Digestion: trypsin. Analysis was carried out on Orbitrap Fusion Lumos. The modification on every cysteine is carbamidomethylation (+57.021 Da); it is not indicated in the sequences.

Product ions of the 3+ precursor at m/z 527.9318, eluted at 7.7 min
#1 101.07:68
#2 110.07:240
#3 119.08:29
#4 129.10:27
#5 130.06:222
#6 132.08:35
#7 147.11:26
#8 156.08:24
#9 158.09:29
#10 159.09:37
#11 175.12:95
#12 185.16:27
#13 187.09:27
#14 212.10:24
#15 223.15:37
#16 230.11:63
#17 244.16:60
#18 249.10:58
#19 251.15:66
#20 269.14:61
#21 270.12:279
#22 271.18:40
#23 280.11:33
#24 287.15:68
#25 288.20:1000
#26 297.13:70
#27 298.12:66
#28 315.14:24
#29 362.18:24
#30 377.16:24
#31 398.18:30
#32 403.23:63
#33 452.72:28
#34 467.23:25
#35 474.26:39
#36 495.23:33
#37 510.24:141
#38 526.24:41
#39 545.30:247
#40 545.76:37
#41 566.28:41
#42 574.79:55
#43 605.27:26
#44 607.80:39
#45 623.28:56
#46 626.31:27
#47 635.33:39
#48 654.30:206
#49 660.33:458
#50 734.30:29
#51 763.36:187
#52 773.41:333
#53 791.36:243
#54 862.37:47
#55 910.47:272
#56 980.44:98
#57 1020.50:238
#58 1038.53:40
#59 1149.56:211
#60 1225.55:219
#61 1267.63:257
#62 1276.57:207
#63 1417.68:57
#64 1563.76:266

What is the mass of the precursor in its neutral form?
1580.774 Da, the result of (m/z minus 1.00728) times 3.

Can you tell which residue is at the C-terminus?
R (arginine).

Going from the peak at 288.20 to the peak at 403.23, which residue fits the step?
That is a gap of 115.03, so it matches aspartate (D) (residue mass 115.03).

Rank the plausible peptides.
- QWTQQHLDAADLR (prob. 0.99)

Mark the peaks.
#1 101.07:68 a1
#2 110.07:240 immonium H
#3 119.08:29 ?
#4 129.10:27 ?
#5 130.06:222 ?
#6 132.08:35 ?
#7 147.11:26 ?
#8 156.08:24 ?
#9 158.09:29 y1-NH3
#10 159.09:37 immonium W
#11 175.12:95 y1
#12 185.16:27 ?
#13 187.09:27 ?
#14 212.10:24 TQ-H2O internal
#15 223.15:37 HL-CO internal
#16 230.11:63 TQ internal
#17 244.16:60 ?
#18 249.10:58 ?
#19 251.15:66 HL internal
#20 269.14:61 ?
#21 270.12:279 ?
#22 271.18:40 y2-NH3
#23 280.11:33 ?
#24 287.15:68 a2
#25 288.20:1000 y2
#26 297.13:70 b2-H2O
#27 298.12:66 b2-NH3
#28 315.14:24 b2
#29 362.18:24 ?
#30 377.16:24 ?
#31 398.18:30 b3-H2O
#32 403.23:63 y3
#33 452.72:28 b7-H2O++
#34 467.23:25 ?
#35 474.26:39 y4
#36 495.23:33 TQQH internal
#37 510.24:141 b8-H2O++
#38 526.24:41 b4-H2O
#39 545.30:247 y5
#40 545.76:37 b9-H2O++
#41 566.28:41 ?
#42 574.79:55 y10-H2O++
#43 605.27:26 ?
#44 607.80:39 ?
#45 623.28:56 ?
#46 626.31:27 ?
#47 635.33:39 ?
#48 654.30:206 b5-H2O
#49 660.33:458 y6
#50 734.30:29 ?
#51 763.36:187 ?
#52 773.41:333 y7
#53 791.36:243 b6-H2O
#54 862.37:47 ?
#55 910.47:272 y8
#56 980.44:98 ?
#57 1020.50:238 ?
#58 1038.53:40 y9
#59 1149.56:211 y10-NH3
#60 1225.55:219 ?
#61 1267.63:257 y11
#62 1276.57:207 b11-H2O
#63 1417.68:57 ?
#64 1563.76:266 ?